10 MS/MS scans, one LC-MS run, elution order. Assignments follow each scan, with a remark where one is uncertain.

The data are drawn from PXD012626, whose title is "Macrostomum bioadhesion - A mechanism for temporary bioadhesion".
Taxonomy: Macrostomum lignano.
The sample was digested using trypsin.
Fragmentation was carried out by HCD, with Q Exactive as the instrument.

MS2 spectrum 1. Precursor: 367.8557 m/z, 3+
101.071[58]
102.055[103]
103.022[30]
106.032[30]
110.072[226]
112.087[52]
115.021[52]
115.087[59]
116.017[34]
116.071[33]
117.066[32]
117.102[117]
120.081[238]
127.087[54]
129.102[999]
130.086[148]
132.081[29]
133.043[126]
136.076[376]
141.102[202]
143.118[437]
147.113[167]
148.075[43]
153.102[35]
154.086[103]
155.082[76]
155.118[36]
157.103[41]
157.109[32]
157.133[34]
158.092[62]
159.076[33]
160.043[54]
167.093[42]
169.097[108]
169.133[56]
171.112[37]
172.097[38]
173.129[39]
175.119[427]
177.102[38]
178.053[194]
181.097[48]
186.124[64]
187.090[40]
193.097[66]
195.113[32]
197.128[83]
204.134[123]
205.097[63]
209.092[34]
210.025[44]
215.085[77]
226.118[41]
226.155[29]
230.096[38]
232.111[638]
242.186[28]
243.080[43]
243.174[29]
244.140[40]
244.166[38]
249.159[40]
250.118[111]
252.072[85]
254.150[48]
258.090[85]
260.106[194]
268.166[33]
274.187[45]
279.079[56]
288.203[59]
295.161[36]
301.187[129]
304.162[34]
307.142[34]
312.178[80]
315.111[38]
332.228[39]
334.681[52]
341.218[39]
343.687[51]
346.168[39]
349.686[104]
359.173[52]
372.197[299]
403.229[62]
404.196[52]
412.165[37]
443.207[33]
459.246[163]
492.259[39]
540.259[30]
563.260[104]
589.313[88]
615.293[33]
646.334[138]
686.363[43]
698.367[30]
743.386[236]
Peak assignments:
| m/z | ion |
|---|---|
| 147.113 | y1 +K |
| 332.228 | y2 +K[+57.0215] |
| 492.259 | y3 +C[+57.0215] |
| 589.313 | y4 +P |
| 295.161 | y4++ |
| 646.334 | y5 +G |
| 743.386 | y6 +P |
| 372.197 | y6++ |
| 260.106 | b2 +VC[+57.0215] |
| 359.173 | b3 +V |
| 129.102 | y1-H2O |
| 130.086 | y1-NH3 |
| 232.111 | a2 |
| 254.150 | int VPG |
| 315.111 | int GPC[+57.0215] |
| 412.165 | int PGPC[+57.0215] |
| 443.207 | int PC[+57.0215]K[+57.0215] |
| 133.043 | imm(C(cam)) |
Likeliest peptide: VC[+57.0215]VPGPC[+57.0215]K[+57.0215]K, likely, 75%

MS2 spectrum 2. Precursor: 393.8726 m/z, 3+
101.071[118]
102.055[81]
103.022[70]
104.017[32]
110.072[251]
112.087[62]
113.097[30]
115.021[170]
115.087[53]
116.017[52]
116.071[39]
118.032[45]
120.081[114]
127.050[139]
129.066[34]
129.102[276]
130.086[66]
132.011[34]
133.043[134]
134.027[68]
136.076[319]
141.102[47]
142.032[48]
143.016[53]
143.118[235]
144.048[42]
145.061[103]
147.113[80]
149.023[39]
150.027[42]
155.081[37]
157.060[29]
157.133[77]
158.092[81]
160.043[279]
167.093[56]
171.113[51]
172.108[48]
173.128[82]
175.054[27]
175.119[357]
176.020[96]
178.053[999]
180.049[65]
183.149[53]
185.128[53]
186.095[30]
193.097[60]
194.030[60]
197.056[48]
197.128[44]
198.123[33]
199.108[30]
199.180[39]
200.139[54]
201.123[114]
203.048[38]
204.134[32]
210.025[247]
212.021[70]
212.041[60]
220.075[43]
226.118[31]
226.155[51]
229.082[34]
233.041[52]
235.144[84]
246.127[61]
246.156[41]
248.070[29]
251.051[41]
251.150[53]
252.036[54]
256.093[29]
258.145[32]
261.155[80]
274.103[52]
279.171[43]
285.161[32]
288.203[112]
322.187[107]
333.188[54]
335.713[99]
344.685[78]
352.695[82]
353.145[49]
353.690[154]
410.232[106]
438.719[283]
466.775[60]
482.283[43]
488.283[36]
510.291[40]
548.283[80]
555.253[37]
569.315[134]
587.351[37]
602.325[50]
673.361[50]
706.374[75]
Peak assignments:
| m/z | ion |
|---|---|
| 175.119 | y1 +R |
| 288.203 | y2 +I |
| 482.283 | y3 +H[+57.0215] |
| 569.315 | y4 +S |
| 285.161 | y4++ |
| 706.374 | y5 +H |
| 353.690 | y5++ |
| 410.232 | y6++ +L |
| 466.775 | y7++ +L |
| 510.291 | y8++ +S |
| 248.070 | b2 +C[+57.0215]S |
| 158.092 | y1-NH3 |
| 344.685 | y5-H2O++ |
| 133.043 | a1 |
| 220.075 | a2 |
| 110.072 | imm(H) |
| 112.087 | imm(R-NH3) |
Likeliest peptide: C[+57.0215]SLLHSH[+57.0215]IR, probable, 90%
Calculated monoisotopic mass: 1178.5979 Da; Matched intensity: 20%; Order taken from the database: none

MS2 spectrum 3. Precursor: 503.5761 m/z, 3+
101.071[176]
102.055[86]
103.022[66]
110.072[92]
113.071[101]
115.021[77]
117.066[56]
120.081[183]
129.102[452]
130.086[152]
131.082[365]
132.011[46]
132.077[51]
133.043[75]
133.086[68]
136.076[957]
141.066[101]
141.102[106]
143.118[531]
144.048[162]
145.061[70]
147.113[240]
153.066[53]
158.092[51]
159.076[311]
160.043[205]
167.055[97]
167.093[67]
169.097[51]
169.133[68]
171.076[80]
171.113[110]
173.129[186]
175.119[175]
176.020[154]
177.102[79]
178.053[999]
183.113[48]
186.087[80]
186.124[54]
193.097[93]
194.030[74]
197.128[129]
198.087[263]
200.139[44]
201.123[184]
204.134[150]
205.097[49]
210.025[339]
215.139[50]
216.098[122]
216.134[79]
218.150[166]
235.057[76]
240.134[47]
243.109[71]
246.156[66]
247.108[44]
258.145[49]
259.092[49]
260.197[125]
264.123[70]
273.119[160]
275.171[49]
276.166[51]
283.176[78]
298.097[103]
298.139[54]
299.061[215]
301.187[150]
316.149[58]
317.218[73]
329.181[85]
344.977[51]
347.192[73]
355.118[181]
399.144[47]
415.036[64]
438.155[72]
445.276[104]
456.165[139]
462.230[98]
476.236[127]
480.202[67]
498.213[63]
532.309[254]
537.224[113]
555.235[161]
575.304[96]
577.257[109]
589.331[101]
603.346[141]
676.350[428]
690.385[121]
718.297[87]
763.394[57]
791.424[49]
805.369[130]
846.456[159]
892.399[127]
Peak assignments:
| m/z | ion |
|---|---|
| 147.113 | y1 +K |
| 260.197 | y2 +L |
| 445.276 | y4 +GQ |
| 532.309 | y5 +S |
| 603.346 | y6 +A |
| 791.424 | y8 +TS |
| 355.118 | b2 +[+57.0215]-C[+57.0215]H |
| 456.165 | b3 +T |
| 555.235 | b4 +V |
| 718.297 | b5 +Y |
| 129.102 | y1-H2O |
| 130.086 | y1-NH3 |
| 258.145 | y5-NH3++ |
| 438.155 | b3-H2O |
| 537.224 | b4-H2O |
| 480.202 | b8-H2O++ |
| 198.087 | int ASG-H2O |
| 216.098 | int ASG |
| 273.119 | int SGQ |
| 101.071 | imm(Q) |
| 110.072 | imm(H) |
| 133.043 | imm(C(cam)) |
| 136.076 | imm(Y) |
Likeliest peptide: [+57.0215]-C[+57.0215]HTVYTSASGQLK, possible, 45%; C[+57.0215]H[+57.0215]TVYTSASGQLK, unlikely, 30%
These differ only in where the modification sits.

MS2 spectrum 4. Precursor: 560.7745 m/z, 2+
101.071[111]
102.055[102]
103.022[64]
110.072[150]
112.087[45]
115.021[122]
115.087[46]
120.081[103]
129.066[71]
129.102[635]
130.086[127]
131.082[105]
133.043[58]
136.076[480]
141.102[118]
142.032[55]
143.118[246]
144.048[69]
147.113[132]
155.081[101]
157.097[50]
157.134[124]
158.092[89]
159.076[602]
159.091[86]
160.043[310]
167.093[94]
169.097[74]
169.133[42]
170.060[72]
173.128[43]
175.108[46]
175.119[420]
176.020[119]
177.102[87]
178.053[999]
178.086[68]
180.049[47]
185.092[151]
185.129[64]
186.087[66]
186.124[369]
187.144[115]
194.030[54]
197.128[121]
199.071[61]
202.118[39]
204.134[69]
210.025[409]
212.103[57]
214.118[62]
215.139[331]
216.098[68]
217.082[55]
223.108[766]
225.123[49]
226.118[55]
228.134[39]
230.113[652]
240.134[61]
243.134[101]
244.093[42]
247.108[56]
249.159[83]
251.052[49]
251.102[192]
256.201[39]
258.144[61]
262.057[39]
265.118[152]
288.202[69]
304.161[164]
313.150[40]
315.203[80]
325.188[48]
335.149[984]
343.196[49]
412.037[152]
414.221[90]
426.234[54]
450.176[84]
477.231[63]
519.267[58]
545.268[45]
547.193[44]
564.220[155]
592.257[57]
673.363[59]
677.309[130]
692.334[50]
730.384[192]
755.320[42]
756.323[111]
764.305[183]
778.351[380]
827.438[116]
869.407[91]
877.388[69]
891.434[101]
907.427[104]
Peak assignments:
| m/z | ion |
|---|---|
| 175.119 | y1 +R |
| 335.149 | y2 +C[+57.0215] |
| 450.176 | y3 +N[+0.9840] |
| 564.220 | y4 +N |
| 677.309 | y5 +L |
| 778.351 | y6 +T |
| 891.434 | y7 +I |
| 159.076 | b2 +TG |
| 230.113 | b3 +A |
| 343.196 | b4 +I |
| 158.092 | y1-NH3 |
| 547.193 | y4-NH3 |
| 212.103 | b3-H2O |
| 325.188 | b4-H2O |
| 426.234 | b5-H2O |
| 131.082 | a2 |
| 202.118 | a3 |
| 315.203 | a4 |
| 112.087 | imm(R-NH3) |
| 133.043 | imm(C(cam)) |
Likeliest peptide: TGAITLNN[+0.9840]C[+57.0215]R, confident, 98%
Calculated monoisotopic mass: 1119.5343 Da; Matched intensity: 28%; Order taken from the database: T1-G2

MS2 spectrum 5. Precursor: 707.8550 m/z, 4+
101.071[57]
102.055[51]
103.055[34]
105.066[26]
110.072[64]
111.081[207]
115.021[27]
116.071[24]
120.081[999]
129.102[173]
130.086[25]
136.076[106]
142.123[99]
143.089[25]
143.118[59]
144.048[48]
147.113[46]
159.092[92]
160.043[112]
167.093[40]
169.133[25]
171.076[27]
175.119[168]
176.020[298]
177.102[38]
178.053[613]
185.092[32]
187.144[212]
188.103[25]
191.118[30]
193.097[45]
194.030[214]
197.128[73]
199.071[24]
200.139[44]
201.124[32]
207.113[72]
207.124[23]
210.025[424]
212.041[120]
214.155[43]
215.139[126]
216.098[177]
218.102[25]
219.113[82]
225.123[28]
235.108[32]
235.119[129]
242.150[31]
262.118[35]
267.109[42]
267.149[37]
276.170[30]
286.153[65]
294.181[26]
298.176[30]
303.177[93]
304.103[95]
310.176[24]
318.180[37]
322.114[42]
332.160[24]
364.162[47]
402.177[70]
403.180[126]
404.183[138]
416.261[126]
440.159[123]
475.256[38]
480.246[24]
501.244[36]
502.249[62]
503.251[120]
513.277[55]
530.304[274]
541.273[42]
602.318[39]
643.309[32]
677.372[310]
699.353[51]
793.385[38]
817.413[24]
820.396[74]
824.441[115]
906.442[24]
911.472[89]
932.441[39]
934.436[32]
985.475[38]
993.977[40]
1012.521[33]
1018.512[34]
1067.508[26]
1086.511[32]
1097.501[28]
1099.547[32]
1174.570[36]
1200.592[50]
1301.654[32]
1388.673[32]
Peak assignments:
| m/z | ion |
|---|---|
| 175.119 | y1 +R |
| 303.177 | y2 +Q |
| 416.261 | y3 +L |
| 530.304 | y4 +N |
| 677.372 | y5 +F |
| 824.441 | y6 +F |
| 911.472 | y7 +S |
| 1012.521 | y8 +T |
| 1099.547 | y9 +S |
| 1200.592 | y10 +T |
| 1301.654 | y11 +T |
| 1388.673 | y12 +S |
| 1018.512 | y17++ |
| 215.139 | b2 +IT |
| 793.385 | b7 |
| 286.153 | y2-NH3 |
| 513.277 | y4-NH3 |
| 541.273 | y9-H2O++ |
| 197.128 | b2-H2O |
| 298.176 | b3-H2O |
| 993.977 | b18-H2O++ |
| 1067.508 | b19-H2O++ |
| 187.144 | a2 |
| 364.162 | int PHE |
| 101.071 | imm(Q) |
| 102.055 | imm(E) |
| 110.072 | imm(H) |
| 120.081 | imm(F) |
Likeliest peptide: ITTNPHEPLKDH[+57.0215]STTSTSFFNLQR, possible, 60%; ITTNPHEPLK[+57.0215]DHSTTSTSFFNLQR, unlikely, 10%; ITTNPHEPLKD[+57.0215]HSTTSTSFFNLQR, unlikely, 5%
These differ only in where the modification sits.

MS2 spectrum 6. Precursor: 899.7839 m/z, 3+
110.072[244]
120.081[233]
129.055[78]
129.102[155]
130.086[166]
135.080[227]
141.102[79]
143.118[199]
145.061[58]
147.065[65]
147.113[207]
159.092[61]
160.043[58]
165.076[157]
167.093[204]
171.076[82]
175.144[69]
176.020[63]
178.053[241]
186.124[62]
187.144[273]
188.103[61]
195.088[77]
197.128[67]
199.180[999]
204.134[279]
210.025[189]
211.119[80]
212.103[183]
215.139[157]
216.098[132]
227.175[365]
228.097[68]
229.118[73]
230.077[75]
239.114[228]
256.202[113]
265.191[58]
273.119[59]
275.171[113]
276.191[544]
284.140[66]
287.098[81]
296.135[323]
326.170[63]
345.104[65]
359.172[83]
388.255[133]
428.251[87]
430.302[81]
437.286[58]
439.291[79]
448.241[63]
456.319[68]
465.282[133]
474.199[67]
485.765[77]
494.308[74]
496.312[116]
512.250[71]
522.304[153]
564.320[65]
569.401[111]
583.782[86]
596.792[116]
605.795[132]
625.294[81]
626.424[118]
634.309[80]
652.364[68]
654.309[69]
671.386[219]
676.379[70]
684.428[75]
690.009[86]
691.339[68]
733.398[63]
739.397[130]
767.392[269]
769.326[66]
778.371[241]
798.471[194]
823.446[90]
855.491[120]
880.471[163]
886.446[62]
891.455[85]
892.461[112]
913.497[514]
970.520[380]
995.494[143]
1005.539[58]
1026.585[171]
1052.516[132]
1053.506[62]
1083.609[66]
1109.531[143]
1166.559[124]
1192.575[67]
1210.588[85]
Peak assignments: no ion series assigned
Likeliest peptide: unassigned

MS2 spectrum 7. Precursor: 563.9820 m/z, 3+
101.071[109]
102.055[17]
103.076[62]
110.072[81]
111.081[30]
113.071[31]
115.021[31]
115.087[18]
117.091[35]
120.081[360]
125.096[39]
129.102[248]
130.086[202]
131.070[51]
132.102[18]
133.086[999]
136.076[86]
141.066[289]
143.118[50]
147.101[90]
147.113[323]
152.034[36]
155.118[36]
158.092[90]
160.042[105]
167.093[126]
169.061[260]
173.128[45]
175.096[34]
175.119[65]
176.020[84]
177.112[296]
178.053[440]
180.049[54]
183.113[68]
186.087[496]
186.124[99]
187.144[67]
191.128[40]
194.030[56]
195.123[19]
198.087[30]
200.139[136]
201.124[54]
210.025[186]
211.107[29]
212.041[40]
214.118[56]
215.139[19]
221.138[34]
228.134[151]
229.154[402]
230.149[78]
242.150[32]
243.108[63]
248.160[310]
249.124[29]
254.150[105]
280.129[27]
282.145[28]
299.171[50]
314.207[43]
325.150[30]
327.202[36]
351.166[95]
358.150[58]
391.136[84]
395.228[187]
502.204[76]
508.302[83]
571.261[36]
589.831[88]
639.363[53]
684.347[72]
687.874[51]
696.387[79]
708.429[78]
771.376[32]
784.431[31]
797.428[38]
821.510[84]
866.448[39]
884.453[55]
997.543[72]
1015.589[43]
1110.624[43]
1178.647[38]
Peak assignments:
| m/z | ion |
|---|---|
| 147.113 | y1 +K |
| 248.160 | y2 +T |
| 395.228 | y3 +F |
| 708.429 | y6 +SII |
| 821.510 | y7 +I |
| 1015.589 | y8 +H[+57.0215] |
| 508.302 | y8++ |
| 1178.647 | y9 +Y |
| 589.831 | y9++ |
| 639.363 | y10++ +V |
| 696.387 | y11++ +N |
| 186.087 | b2 +AN |
| 299.171 | b3 +L |
| 129.102 | y1-H2O |
| 130.086 | y1-NH3 |
| 230.149 | y2-H2O |
| 687.874 | y11-NH3++ |
| 169.061 | b2-NH3 |
| 282.145 | b3-NH3 |
| 158.092 | a2 |
| 314.207 | int ISI |
| 327.202 | int LNV |
| 571.261 | int NVYH[+57.0215] |
| 110.072 | imm(H) |
| 120.081 | imm(F) |
| 136.076 | imm(Y) |
Likeliest peptide: ANLNVYH[+57.0215]ISIIFTK, probable, 90%
Calculated monoisotopic mass: 1688.9250 Da; Matched intensity: 38%; Order taken from the database: A1-N2, S9-I11

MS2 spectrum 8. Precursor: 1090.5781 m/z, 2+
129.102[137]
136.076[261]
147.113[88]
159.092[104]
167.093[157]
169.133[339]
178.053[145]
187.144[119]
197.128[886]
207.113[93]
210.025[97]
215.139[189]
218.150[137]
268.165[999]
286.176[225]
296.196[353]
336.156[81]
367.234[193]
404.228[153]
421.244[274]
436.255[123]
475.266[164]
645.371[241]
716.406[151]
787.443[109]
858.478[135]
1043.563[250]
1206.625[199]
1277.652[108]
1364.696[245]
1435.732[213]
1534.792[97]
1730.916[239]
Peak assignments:
| m/z | ion |
|---|---|
| 147.113 | y1 +K |
| 218.150 | y2 +A |
| 404.228 | y3 +W |
| 475.266 | y4 +A |
| 716.406 | y7 +AGL |
| 787.443 | y8 +A |
| 858.478 | y9 +A |
| 1043.563 | y11 +GQ |
| 1206.625 | y12 +Y |
| 1277.652 | y13 +A |
| 1364.696 | y14 +S |
| 1435.732 | y15 +A |
| 1730.916 | y18 +PVV |
| 215.139 | b2 +LT |
| 286.176 | b3 +A |
| 1534.792 | b16 |
| 129.102 | y1-H2O |
| 197.128 | b2-H2O |
| 268.165 | b3-H2O |
| 187.144 | a2 |
| 296.196 | int PVV |
| 336.156 | int TAY |
| 367.234 | int PVVA |
| 136.076 | imm(Y) |
| 159.092 | imm(W) |
Likeliest peptide: LTAYPVVASAYGQAAAGLAWAK isolated at M+1, confident, 99%
Calculated monoisotopic mass: 2178.1473 Da; Matched intensity: 80%; Order taken from the database: L1-T2, P5-V7, G12-Q13, G17-L18

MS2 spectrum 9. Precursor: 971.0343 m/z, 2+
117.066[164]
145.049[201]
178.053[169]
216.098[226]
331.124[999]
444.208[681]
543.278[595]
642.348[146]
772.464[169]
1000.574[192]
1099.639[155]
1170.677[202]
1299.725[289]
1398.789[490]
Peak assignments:
| m/z | ion |
|---|---|
| 772.464 | y6 |
| 1000.574 | y8 +VE |
| 1099.639 | y9 +V |
| 1170.677 | y10 +A |
| 1299.725 | y11 +E |
| 1398.789 | y12 +V |
| 216.098 | b2 +[+57.0215]-SA |
| 331.124 | b3 +D |
| 444.208 | b4 +L |
| 543.278 | b5 +V |
| 642.348 | b6 +V |
| 117.066 | a1 |
Likeliest peptide: [+57.0215]-SADLVVEAVVENLELKR, likely, 75%

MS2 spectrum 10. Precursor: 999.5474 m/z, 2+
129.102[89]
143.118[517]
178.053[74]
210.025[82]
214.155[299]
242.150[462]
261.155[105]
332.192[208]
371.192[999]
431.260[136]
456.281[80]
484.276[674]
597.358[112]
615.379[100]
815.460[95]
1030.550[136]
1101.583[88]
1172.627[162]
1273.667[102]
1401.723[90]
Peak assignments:
| m/z | ion |
|---|---|
| 261.155 | y2 +NK |
| 332.192 | y3 +A |
| 431.260 | y4 +V |
| 615.379 | y6 +AL |
| 815.460 | y8 +AE |
| 1030.550 | y10 +SQ |
| 1101.583 | y11 +A |
| 1172.627 | y12 +A |
| 1273.667 | y13 +T |
| 1401.723 | y14 +Q |
| 242.150 | b2 +[+57.0215]-LA |
| 371.192 | b3 +E |
| 484.276 | b4 +L |
| 597.358 | b5 +L |
| 129.102 | y1-H2O |
| 143.118 | a1 |
| 214.155 | a2 |
| 456.281 | a4 |
Likeliest peptide: [+57.0215]-LAELLQTAASQAEALVANK, likely, 75%